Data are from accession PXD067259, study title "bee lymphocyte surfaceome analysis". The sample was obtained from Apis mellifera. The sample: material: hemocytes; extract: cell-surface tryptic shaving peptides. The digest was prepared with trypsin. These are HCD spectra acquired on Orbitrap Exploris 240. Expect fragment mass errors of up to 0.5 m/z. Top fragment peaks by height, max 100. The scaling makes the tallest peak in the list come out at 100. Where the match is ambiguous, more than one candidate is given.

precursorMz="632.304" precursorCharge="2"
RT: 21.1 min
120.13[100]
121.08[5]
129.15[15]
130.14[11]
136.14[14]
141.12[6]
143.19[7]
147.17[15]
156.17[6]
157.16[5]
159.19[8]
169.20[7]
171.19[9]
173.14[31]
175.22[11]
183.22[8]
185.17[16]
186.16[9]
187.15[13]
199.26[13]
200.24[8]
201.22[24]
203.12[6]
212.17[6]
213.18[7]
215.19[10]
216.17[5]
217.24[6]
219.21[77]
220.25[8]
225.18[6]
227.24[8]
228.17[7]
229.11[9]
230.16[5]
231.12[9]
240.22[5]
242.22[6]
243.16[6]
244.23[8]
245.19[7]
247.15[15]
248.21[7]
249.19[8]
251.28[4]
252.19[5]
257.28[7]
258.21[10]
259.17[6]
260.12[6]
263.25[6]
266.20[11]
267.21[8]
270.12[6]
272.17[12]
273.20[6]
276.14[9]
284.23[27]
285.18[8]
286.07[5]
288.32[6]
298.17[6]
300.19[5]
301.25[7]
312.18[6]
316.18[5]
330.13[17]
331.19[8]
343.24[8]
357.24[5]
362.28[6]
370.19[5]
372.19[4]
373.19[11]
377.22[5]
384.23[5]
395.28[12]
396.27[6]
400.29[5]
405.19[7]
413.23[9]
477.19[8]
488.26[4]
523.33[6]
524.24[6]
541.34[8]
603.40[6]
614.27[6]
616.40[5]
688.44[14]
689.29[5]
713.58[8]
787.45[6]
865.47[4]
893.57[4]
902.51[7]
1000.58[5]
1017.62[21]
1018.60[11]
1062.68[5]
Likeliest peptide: FVDDVFQEHK, probability 0.99
PTMs: none; Formula: C58H82N14O18; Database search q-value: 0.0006; From protein: Phenoloxidase subunit A3 (406155, A0A8U1BYZ9); Residues: 407-416; Organism: Apis mellifera; Termini: one end was not made by the enzyme
Assigned peaks: {"147.17": "y1", "284.23": "y2", "413.23": "y3", "541.34": "y4", "688.44": "y5", "787.45": "y6", "902.51": "y7", "1017.62": "y8", "247.15": "b2", "362.28": "b3", "477.19": "b4", "129.15": "y1-H2O", "266.20": "y2-H2O", "395.28": "y3-H2O", "523.33": "y4-H2O", "229.11": "b2-H2O", "219.21": "a2", "689.29": "y5 iso1", "1018.60": "y8 iso1"}